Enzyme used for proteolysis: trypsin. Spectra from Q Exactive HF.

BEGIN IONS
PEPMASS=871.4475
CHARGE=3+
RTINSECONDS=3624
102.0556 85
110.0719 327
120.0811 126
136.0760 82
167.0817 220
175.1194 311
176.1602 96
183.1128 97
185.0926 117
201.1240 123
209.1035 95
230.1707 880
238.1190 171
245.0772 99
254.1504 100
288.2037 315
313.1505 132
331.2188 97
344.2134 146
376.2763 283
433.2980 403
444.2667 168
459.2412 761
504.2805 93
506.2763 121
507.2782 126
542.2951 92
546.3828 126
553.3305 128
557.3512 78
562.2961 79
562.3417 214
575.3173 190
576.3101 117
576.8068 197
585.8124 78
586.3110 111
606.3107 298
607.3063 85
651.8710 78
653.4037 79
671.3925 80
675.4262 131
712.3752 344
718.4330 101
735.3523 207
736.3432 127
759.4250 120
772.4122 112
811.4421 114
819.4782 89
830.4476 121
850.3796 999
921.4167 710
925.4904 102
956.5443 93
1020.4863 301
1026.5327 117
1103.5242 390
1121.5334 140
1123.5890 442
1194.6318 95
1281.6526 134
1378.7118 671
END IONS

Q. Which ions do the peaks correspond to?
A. y1+ +R at 175.1194 | y2+ +I at 288.2037 | y4+ +SE at 504.2805 | y5+ +A at 575.3173 | y6+ +H at 712.3752 | y7+ +V at 811.4421 | y8+ +N at 925.4904 | y9+ +T at 1026.5327 | y10+ +P at 1123.5890 | y10++ at 562.2961 | y11+ +A at 1194.6318 | y12+ +S at 1281.6526 | y13+ +P at 1378.7118 | b1+ +[TMT6plex]-N at 344.2134 | b2+ +D at 459.2412 | b3+ +F at 606.3107 | b4+ +E at 735.3523 | b5+ +D at 850.3796 | b6+ +A at 921.4167 | b7+ +V at 1020.4863 | b8+ +T at 1121.5334 | b8-H2O+ at 1103.5242 | internal PS-H2O at 167.0817 | internal VT-H2O at 183.1128 | internal PS at 185.0926 | internal VT at 201.1240 | internal HA at 209.1035 | internal ED at 245.0772 | internal PTN at 313.1505 | immonium E at 102.0556 | immonium H at 110.0719 | immonium F at 120.0811 | tag ion at 230.1707

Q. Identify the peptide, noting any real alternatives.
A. [TMT6plex]-NDFEDAVTIPSAPTNVHASEIR, 0.99